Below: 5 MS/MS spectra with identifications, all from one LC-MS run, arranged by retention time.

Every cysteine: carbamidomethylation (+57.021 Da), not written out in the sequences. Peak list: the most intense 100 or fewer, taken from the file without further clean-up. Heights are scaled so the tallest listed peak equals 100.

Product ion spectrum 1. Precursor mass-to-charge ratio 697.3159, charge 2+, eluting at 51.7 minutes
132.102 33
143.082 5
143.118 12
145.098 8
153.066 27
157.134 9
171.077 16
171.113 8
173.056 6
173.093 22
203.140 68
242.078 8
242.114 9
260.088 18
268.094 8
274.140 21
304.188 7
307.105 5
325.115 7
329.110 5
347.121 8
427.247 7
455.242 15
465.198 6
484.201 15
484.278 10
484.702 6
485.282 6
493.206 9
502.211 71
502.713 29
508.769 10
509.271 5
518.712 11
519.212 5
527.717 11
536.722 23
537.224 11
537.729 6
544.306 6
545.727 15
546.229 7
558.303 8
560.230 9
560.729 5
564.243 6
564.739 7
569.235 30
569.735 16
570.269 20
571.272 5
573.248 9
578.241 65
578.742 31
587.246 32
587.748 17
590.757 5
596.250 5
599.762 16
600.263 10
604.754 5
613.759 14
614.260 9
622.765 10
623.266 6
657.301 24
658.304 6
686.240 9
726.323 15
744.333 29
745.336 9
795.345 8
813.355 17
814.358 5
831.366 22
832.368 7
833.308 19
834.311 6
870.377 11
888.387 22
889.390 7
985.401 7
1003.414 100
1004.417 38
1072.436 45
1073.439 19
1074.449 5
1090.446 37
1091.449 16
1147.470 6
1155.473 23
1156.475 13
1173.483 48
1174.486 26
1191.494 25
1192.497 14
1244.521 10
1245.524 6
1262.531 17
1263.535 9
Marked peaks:
m/z 132.102: y1 +L
m/z 203.140: y2 +A
m/z 304.188: y3 +T
m/z 171.113: b2 +GL
m/z 455.242: b4 +FH
m/z 570.269: b5 +D
m/z 657.301: b6 +S
m/z 744.333: b7 +S
m/z 831.366: b8 +S
m/z 888.387: b9 +G
m/z 1003.414: b10 +N(+0.98)
m/z 502.211: b10^2+
m/z 1090.446: b11 +S
m/z 545.727: b11^2+
m/z 1191.494: b12 +T
m/z 596.250: b12^2+
m/z 1262.531: b13 +A
m/z 726.323: b7-18
m/z 813.355: b8-18
m/z 870.377: b9-18
m/z 985.401: b10-18
m/z 493.206: b10-18^2+
m/z 1072.436: b11-18
m/z 536.722: b11-18^2+
m/z 1173.483: b12-18
m/z 587.246: b12-18^2+
m/z 1244.521: b13-18
m/z 622.765: b13-18^2+
m/z 143.118: a2
m/z 427.247: a4
m/z 145.098: internal-TA-28
m/z 173.056: internal-GN(+0.98)
m/z 173.093: internal-TA
m/z 242.078: internal-SGN(+0.98)-18
m/z 260.088: internal-SGN(+0.98)
m/z 347.121: internal-SSGN(+0.98)
m/z 502.713: b10^2+ isotope
m/z 537.224: b11-18^2+ isotope
m/z 537.729: b11-18^2+ 2nd isotope
m/z 546.229: b11^2+ isotope
m/z 571.272: b5 isotope
m/z 587.748: b12-18^2+ isotope
m/z 623.266: b13-18^2+ isotope
m/z 658.304: b6 isotope
m/z 745.336: b7 isotope
m/z 814.358: b8-18 isotope
m/z 832.368: b8 isotope
m/z 889.390: b9 isotope
m/z 1004.417: b10 isotope
m/z 1073.439: b11-18 isotope
m/z 1074.449: b11-18 2nd isotope
m/z 1091.449: b11 isotope
m/z 1174.486: b12-18 isotope
m/z 1192.497: b12 isotope
m/z 1245.524: b13-18 isotope
m/z 1263.535: b13 isotope
Putative peptide: GLFHDSSSGN(+0.98)STAL, near certain

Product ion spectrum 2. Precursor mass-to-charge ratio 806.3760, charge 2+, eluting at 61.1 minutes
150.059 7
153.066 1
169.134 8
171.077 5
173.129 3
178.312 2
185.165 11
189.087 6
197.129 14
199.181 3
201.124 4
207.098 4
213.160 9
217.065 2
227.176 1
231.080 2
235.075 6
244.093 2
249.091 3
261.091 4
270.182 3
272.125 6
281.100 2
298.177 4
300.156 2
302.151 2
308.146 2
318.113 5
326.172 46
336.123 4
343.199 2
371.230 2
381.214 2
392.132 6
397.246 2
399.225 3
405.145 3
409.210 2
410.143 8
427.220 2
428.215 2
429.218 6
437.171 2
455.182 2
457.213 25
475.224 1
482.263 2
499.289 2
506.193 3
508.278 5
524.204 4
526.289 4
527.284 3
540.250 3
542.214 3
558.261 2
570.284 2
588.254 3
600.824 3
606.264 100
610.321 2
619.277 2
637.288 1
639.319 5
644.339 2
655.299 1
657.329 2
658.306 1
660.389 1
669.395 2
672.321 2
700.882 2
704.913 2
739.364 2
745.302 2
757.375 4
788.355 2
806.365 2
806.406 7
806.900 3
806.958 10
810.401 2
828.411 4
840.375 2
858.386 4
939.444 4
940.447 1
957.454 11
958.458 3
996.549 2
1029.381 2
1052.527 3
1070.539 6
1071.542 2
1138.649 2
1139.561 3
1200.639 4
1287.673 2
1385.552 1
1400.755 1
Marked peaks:
m/z 207.098: y2 +ST
m/z 308.146: y3 +T
m/z 455.182: y4 +M(+15.99)
m/z 542.214: y5 +S
m/z 655.299: y6 +I
m/z 213.160: b2 +VL
m/z 270.182: b3 +G
m/z 399.225: b4 +E
m/z 527.284: b6 +GA
m/z 757.375: b8 +TE
m/z 828.411: b9 +A
m/z 957.454: b10 +E
m/z 1070.539: b11 +I
m/z 189.087: y2-18
m/z 437.171: y4-18
m/z 524.204: y5-18
m/z 637.288: y6-18
m/z 381.214: b4-18
m/z 610.321: b7-18
m/z 739.364: b8-18
m/z 810.401: b9-18
m/z 939.444: b10-18
m/z 1052.527: b11-18
m/z 1139.561: b12-18
m/z 185.165: a2
m/z 371.230: a4
m/z 499.289: a6
m/z 244.093: internal-GEG
m/z 300.156: internal-LGE
m/z 318.113: internal-SM(+15.99)T-18
m/z 336.123: internal-SM(+15.99)T
m/z 940.447: b10-18 isotope
m/z 958.458: b10 isotope
m/z 1071.542: b11 isotope
Putative peptide: VLGEGATEAEISM(+15.99)TST, near certain

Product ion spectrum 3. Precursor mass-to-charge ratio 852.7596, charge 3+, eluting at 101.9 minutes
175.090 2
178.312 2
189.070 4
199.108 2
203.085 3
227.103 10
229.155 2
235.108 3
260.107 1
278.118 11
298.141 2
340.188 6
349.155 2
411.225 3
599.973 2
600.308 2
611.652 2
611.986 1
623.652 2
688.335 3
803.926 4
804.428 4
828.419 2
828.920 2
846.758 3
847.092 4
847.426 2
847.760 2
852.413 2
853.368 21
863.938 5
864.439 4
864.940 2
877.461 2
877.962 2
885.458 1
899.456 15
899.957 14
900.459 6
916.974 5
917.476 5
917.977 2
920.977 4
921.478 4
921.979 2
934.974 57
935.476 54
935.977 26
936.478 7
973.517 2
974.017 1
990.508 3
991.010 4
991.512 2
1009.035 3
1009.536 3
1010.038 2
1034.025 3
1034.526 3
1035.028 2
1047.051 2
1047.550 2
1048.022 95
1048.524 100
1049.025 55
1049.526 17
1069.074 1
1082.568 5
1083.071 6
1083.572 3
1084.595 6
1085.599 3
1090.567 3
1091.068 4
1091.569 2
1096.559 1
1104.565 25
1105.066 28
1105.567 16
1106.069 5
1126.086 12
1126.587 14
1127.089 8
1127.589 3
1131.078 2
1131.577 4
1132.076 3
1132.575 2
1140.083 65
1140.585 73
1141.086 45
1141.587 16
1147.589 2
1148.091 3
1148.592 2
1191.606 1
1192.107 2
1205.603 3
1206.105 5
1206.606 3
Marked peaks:
m/z 278.118: y3 +MGA
m/z 349.155: y4 +A
m/z 688.335: y7 +PEL
m/z 1147.589: y24^2+
m/z 828.419: b16^2+
m/z 863.938: b17^2+ +A
m/z 899.456: b18^2+ +A
m/z 934.974: b19^2+ +A
m/z 1048.022: b21^2+ +PE
m/z 1104.565: b22^2+ +L
m/z 1140.083: b23^2+ +A
m/z 1205.603: b24^2+ +M
m/z 260.107: y3-18
m/z 990.508: y20-18^2+
m/z 991.010: y20-17^2+
m/z 1131.078: b23-18^2+
m/z 1131.577: b23-17^2+
m/z 235.108: a2
m/z 846.758: precursor-18^3+
m/z 175.090: internal-AM-28
m/z 189.070: internal-MG
m/z 199.108: internal-PE-28
m/z 203.085: internal-AM
m/z 227.103: internal-PE
m/z 298.141: internal-APE
m/z 340.188: internal-PEL
m/z 411.225: internal-APEL
m/z 828.920: b16^2+ isotope
m/z 847.092: precursor-18^3+ isotope
m/z 847.426: precursor-18^3+ 2nd isotope
m/z 847.760: precursor-18^3+ 3rd isotope
m/z 864.439: b17^2+ isotope
m/z 864.940: b17^2+ 2nd isotope
m/z 899.957: b18^2+ isotope
m/z 900.459: b18^2+ 2nd isotope
m/z 935.476: b19^2+ isotope
m/z 935.977: b19^2+ 2nd isotope
m/z 936.478: b19^2+ 3rd isotope
m/z 991.512: y20-17^2+ isotope
m/z 1048.524: b21^2+ isotope
m/z 1049.025: b21^2+ 2nd isotope
m/z 1049.526: b21^2+ 3rd isotope
m/z 1105.066: b22^2+ isotope
m/z 1105.567: b22^2+ 2nd isotope
m/z 1106.069: b22^2+ 3rd isotope
m/z 1132.076: b23-17^2+ isotope
m/z 1132.575: b23-17^2+ 2nd isotope
m/z 1140.585: b23^2+ isotope
m/z 1141.086: b23^2+ 2nd isotope
m/z 1141.587: b23^2+ 3rd isotope
m/z 1148.091: y24^2+ isotope
m/z 1148.592: y24^2+ 2nd isotope
m/z 1206.105: b24^2+ isotope
m/z 1206.606: b24^2+ 2nd isotope
Putative peptide: DFPAAGSAARRDVQNVAAAPELAMGA, very likely

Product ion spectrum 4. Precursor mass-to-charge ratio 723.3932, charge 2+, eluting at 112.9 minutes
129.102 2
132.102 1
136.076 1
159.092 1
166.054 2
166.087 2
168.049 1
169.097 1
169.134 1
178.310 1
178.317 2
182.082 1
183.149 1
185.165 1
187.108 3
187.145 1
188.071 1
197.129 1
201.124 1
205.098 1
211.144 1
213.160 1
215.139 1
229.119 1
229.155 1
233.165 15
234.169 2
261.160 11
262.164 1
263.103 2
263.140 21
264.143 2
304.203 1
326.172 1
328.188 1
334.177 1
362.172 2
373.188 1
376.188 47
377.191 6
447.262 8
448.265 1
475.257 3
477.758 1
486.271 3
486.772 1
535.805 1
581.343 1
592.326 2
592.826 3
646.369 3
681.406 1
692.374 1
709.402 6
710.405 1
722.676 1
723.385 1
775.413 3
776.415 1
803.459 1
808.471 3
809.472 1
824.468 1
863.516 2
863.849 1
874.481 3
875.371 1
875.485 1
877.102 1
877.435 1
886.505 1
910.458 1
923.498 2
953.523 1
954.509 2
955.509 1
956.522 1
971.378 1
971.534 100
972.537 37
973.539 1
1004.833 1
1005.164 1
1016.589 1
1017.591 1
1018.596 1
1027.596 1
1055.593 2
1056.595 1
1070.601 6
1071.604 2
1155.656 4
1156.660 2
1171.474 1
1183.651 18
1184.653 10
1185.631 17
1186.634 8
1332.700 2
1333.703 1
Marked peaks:
m/z 166.087: y1 +F
m/z 263.140: y2 +P
m/z 646.369: y5 +RVQ
m/z 775.413: y6 +E
m/z 874.481: y7 +V
m/z 971.534: y8 +P
m/z 486.271: y8^2+
m/z 1070.601: y9 +V
m/z 535.805: y9^2+
m/z 1185.631: y10 +D
m/z 1332.700: y11 +F
m/z 261.160: b2 +IF
m/z 376.188: b3 +D
m/z 475.257: b4 +V
m/z 956.522: b8
m/z 1055.593: b9 +V
m/z 1183.651: b10 +Q
m/z 592.326: b10^2+
m/z 373.188: y3-18
m/z 953.523: y8-18
m/z 954.509: y8-17
m/z 477.758: y8-17^2+
m/z 233.165: a2
m/z 447.262: a4
m/z 1027.596: a9
m/z 1155.656: a10
m/z 169.134: internal-VP-28
m/z 197.129: internal-VP
m/z 201.124: internal-VE-28
m/z 229.119: internal-VE
m/z 263.103: internal-FD
m/z 326.172: internal-PVE
m/z 362.172: internal-FDV
m/z 581.343: internal-PVERV
m/z 709.402: internal-PVERVQ
m/z 234.169: a2 isotope
m/z 262.164: b2 isotope
m/z 264.143: y2 isotope
m/z 377.191: b3 isotope
m/z 448.265: a4 isotope
m/z 486.772: y8^2+ isotope
m/z 710.405: internal-PVERVQ isotope
m/z 776.415: y6 isotope
m/z 875.485: y7 isotope
m/z 955.509: y8-17 isotope
m/z 972.537: y8 isotope
m/z 973.539: y8 2nd isotope
m/z 1056.595: b9 isotope
m/z 1071.604: y9 isotope
m/z 1156.660: a10 isotope
m/z 1184.653: b10 isotope
m/z 1186.634: y10 isotope
m/z 1333.703: y11 isotope
Putative peptide: IFDVPVERVQPF, near certain

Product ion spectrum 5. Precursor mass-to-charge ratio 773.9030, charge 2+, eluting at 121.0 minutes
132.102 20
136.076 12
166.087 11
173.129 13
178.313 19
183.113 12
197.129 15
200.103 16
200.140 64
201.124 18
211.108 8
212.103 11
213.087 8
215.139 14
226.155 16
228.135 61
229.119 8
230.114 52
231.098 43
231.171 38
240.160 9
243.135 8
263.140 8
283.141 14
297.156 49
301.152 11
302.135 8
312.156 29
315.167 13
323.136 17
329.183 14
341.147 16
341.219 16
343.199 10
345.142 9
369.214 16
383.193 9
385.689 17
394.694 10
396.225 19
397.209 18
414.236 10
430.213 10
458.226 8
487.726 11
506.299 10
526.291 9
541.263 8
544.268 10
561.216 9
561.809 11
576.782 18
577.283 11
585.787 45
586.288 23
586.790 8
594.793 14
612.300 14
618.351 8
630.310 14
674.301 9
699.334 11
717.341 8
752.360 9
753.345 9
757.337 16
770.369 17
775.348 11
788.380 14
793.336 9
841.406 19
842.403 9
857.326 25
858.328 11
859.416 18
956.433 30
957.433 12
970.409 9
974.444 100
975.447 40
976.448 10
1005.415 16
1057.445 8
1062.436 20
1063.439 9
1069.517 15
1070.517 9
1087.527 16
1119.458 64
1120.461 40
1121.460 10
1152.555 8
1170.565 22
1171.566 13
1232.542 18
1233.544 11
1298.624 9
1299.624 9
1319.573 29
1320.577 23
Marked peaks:
m/z 132.102: y1 +L
m/z 231.171: y2 +V
m/z 200.103: b2 +QA
m/z 301.152: b3 +T
m/z 414.236: b4 +I
m/z 630.310: b6 +SE
m/z 717.341: b7 +S
m/z 788.380: b8 +A
m/z 859.416: b9 +A
m/z 974.444: b10 +N(+0.98)
m/z 1087.527: b11 +L
m/z 341.219: y3-18
m/z 283.141: b3-18
m/z 396.225: b4-18
m/z 397.209: b4-17
m/z 612.300: b6-18
m/z 699.334: b7-18
m/z 770.369: b8-18
m/z 841.406: b9-18
m/z 956.433: b10-18
m/z 1069.517: b11-18
m/z 1170.565: b12-18
m/z 1298.624: b13-18
m/z 212.103: internal-SAA-18
m/z 230.114: internal-SAA
m/z 329.183: internal-TQV
m/z 343.199: internal-LTQ
m/z 345.142: internal-SAAN(+0.98)
m/z 458.226: internal-N(+0.98)LTQ
m/z 842.403: b9-18 isotope
m/z 957.433: b10-18 isotope
m/z 975.447: b10 isotope
m/z 976.448: b10 2nd isotope
m/z 1070.517: b11-18 isotope
m/z 1171.566: b12-18 isotope
m/z 1299.624: b13-18 isotope
Putative peptide: QATISESAAN(+0.98)LTQVL, near certain

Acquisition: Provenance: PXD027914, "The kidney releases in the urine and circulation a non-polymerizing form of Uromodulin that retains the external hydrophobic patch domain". This one is from Homo sapiens. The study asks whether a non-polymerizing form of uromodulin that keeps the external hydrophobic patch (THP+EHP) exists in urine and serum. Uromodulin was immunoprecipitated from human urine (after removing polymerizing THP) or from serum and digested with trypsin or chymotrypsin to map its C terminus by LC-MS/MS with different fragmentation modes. Experimental condition: method: Orbitrap Fusion Lumos, chymotrypsin digest, EThcD. Cleaved with chymotrypsin. Fragment ions were generated by HCD.